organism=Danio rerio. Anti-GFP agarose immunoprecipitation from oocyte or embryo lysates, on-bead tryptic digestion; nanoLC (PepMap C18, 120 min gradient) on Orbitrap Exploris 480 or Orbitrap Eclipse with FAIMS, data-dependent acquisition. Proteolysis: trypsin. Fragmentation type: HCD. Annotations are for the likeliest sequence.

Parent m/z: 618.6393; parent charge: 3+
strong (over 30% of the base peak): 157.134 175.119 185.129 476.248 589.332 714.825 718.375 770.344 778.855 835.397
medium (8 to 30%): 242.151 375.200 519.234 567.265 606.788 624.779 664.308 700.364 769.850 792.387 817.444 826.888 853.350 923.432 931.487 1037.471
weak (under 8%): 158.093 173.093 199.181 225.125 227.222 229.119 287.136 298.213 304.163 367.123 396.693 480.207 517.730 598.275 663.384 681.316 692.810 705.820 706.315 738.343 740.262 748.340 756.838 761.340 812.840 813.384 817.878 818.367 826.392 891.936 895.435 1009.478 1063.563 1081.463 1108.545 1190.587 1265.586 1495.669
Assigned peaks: 157.134 -> a(2), 158.093 -> y(1)-NH3, 173.093 -> internal TA, 175.119 -> y(1), 185.129 -> b(2), 229.119 -> internal VE, 242.151 -> internal LQ, 287.136 -> y(2)-NH3, 298.213 -> b(3), 304.163 -> y(2), 367.123 -> internal QTD(na), 375.200 -> y(3), 476.248 -> y(4), 480.207 -> internal LQTD(na), 589.332 -> y(5), 664.308 -> y(11) 2+, 700.364 -> y(6)-H2O, 705.820 -> y(12)-H2O 2+, 706.315 -> y(12)-NH3 2+, 714.825 -> y(12) 2+, 718.375 -> y(6), 769.850 -> y(13)-H2O 2+, 770.344 -> y(13)-NH3 2+, 778.855 -> y(13) 2+, 792.387 -> b(7), 817.444 -> y(7), 826.392 -> y(14)-H2O 2+, 826.888 -> y(14)-NH3 2+, 835.397 -> y(14) 2+, 891.936 -> y(15) 2+, 895.435 -> a(8), 923.432 -> b(8), 931.487 -> y(8), 1009.478 -> a(9), 1037.471 -> b(9), 1190.587 -> y(10), 1265.586 -> b(11)
Peptide matches:
- ALLQTDQMNVELTAER with a sodium ion in place of a proton (+21.982 Da); the site is not settled (90%)
Precursor neutral mass: 1852.896 Da